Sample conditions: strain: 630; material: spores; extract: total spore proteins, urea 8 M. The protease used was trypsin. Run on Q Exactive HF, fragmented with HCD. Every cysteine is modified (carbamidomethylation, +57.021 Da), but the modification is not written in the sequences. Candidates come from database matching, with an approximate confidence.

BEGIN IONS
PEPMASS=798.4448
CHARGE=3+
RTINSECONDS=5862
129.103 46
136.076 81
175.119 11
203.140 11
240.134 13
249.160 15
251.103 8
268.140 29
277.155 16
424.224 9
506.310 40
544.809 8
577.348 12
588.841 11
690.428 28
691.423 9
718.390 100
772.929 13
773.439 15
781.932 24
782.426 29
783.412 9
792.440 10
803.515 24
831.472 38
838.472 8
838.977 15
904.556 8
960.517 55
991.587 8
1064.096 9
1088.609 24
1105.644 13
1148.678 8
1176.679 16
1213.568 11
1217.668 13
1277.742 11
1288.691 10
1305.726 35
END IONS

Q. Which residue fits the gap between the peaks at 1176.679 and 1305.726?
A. A difference of 129.047 is observed; it matches glutamate (E), residue mass 129.043.

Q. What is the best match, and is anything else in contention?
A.
- [Gln->pyro-Glu]-QRPIVIITSNAEKELPDAFLR, probability 99%

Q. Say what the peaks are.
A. 718.390 (y6), 960.517 (y8), 506.310 (y4), 831.472 (y7), 1305.726 (b12), 268.140 (b2), 690.428 (b6), 803.515 (b7), 781.932 (b14^2), 1088.609 (y9), 1176.679 (b11), 838.977 (b15^2 13C), 772.929 (b14-H2O^2), 1105.644 (b10), 1217.668 (y10), 577.348 (b5), 175.119 (y1), 588.841 (b11^2), 1288.691 (y11), 792.440 (prec-H2O^3), 1148.678 (a11), 838.472 (b15^2), 544.809 (y9^2), 904.556 (b8), 991.587 (b9)

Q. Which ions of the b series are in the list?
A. b2, b5, b6, b7, b8, b9, b10, b11, b12, b14 and b15.

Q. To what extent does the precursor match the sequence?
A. theoretical_mz=798.4444; error=+0.5 ppm.